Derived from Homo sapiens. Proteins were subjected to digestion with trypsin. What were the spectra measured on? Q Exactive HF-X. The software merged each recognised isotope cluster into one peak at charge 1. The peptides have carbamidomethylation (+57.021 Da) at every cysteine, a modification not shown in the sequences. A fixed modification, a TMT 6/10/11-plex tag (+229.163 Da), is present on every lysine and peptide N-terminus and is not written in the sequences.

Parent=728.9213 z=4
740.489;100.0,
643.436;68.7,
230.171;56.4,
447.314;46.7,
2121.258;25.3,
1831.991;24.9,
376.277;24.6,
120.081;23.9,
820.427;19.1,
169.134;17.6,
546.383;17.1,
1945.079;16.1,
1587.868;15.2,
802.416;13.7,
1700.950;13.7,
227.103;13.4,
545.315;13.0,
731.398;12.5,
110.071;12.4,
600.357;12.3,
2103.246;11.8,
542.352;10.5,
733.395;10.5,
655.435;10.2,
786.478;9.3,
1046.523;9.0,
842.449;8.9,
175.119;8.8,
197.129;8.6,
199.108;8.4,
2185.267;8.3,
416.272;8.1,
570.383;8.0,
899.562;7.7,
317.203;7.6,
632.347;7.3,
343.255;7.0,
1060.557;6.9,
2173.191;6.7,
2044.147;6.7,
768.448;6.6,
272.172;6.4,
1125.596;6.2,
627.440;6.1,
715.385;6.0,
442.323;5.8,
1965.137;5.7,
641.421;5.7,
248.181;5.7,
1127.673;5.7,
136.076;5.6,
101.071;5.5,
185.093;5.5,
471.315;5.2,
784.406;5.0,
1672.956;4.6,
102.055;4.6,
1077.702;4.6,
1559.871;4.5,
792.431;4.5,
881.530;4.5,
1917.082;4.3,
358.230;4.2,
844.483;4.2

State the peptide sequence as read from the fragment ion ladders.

The neutral mass calculated from the precursor m/z 728.9213 and charge 4+ is 2911.656 Da.

y series | from C-terminus | start H2O + H+ (19.018):
y1 376.277: +357.259 = K(+229.16)
y2 447.314: +71.037 = A
y3 546.383: +99.069 = V
y4 643.436: +97.053 = P
y5 740.489: +97.053 = P
From the last y ion to the whole peptide (MH+): 2172.17 = a stretch that the mass alone does not identify

b series, reading in from the N-terminus, initial value a proton (1.007):
b1 317.203: +316.196 = S with the terminal +229.16
b2 416.272: +99.069 = V
b3 545.315: +129.043 = E
b4 632.347: +87.032 = S
b5 733.395: +101.048 = T
b6 820.427: +87.032 = S
b8 1046.523: +226.096 = perhaps E + P (order unknown)
b ion 1587.868: +541.345 = a stretch that the mass alone does not identify
b ion 1700.950: +113.082 = L/I
b ion 1831.991: +131.041 = M
b ion 1945.079: +113.088 = L/I
b ion 2044.147: +99.068 = V
b ion 2173.191: +129.044 = E

These singly charged ions give only part of the sequence: SVESTS{226.096}{541.345}LMLVEPPVAK. L stands for leucine or isoleucine, which have the same mass.

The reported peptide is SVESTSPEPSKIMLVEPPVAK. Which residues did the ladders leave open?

226.096 = PE (calculated 226.095)
541.345 = PSK[TMT6plex] (calculated 541.343)
The peptide's calculated mass is 2911.655 Da.

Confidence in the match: confident, 99%
Fragment assignments: 102.055 Imm-E, 169.134 int PV-CO, 185.093 int SP, 197.129 int PV, 199.108 int PE-CO, 227.103 int PE, 230.171 intact tag, 317.203 b1, 376.277 y1, 416.272 b2, 447.314 y2, 542.352 int PSK, 545.315 b3, 546.383 y3, 632.347 b4, 643.436 y4, 655.435 int PSKI, 715.385 b5-H2O, 733.395 b5, 740.489 y5, 768.448 int PEPSK, 786.478 int PSKIM, 792.431 a6, 802.416 b6-H2O, 820.427 b6, 881.530 int PEPSKI, 899.562 int PSKIML, 1046.523 b8, 1559.871 a11, 1587.868 b11, 1672.956 a12, 1700.950 b12, 1831.991 b13, 1917.082 a14, 1945.079 b14, 2044.147 b15, 2173.191 b16